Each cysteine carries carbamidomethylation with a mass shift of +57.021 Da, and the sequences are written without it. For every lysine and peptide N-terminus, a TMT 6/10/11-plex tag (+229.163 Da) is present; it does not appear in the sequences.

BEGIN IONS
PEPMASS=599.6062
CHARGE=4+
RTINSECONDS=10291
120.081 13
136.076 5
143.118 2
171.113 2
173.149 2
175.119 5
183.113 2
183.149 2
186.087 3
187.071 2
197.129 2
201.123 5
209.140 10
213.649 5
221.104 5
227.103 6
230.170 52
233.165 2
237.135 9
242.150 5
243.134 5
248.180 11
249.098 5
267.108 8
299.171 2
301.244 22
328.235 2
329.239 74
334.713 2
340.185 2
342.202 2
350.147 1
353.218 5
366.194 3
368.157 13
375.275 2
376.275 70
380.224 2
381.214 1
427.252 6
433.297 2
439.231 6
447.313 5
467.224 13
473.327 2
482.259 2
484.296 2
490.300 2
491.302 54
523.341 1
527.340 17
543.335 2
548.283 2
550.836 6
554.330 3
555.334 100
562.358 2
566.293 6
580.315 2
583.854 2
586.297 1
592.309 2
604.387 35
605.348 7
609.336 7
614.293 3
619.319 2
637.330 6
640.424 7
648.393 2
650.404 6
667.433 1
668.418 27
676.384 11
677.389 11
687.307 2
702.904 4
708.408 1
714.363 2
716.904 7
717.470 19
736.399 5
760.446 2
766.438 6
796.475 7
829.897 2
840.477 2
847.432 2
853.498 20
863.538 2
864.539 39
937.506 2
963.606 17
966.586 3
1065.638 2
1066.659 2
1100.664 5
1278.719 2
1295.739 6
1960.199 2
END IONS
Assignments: 120.081 -> immonium F, 143.118 -> internal-GL-CO, 171.113 -> internal-GL, 183.113 -> internal-VT-H2O, 186.087 -> internal-QG, 201.123 -> internal-VT, 209.140 -> internal-HV-CO, 227.103 -> internal-PE, 230.170 -> cleaved tag, 237.135 -> internal-HV, 242.150 -> internal-LQ, 243.134 -> internal-EL, 249.098 -> internal-EH-H2O, 267.108 -> internal-EH, 299.171 -> internal-LQG, 301.244 -> a1, 329.239 -> b1, 340.185 -> internal-PEL, 342.202 -> internal-LLD, 350.147 -> internal-TEH-H2O, 368.157 -> internal-TEH, 376.275 -> y1, 467.224 -> internal-VTEH, 491.302 -> y2, 527.340 -> a3, 550.836 -> y7^2+, 555.334 -> b3, 604.387 -> y3, 640.424 -> a4, 650.404 -> b4-H2O, 668.418 -> b4, 716.904 -> b11^2+, 717.470 -> y4, 766.438 -> b12^2+, 796.475 -> b5, 853.498 -> b6, 864.539 -> y5, 963.606 -> y6, 966.586 -> b7, 1100.664 -> y7, 1278.719 -> b10-NH3, 1295.739 -> b10
Match: VPELQGLVTEHVFLLDK - secure, 99%
Mods: only the fixed ones | Elemental formula: C106[13C]8H185N23[15N]2O30 | Explained intensity: 79% | Backbone bonds with an ion: 13 of 16 | Source protein: E3 ubiquitin-protein ligase RNF213 (RNF213, Q63HN8) | Observed mass: 2394.396 Da

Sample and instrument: Organism(s): Homo sapiens. The sample: material: lung tissue; clinical group: never-smoker lung adenocarcinoma without EGFR or ALK alteration; extract: tryptic peptides, high-pH reversed-phase fraction, global proteome; fraction: 9. The digestion used trypsin. Mass spectrometer Q Exactive, fragmentation HCD.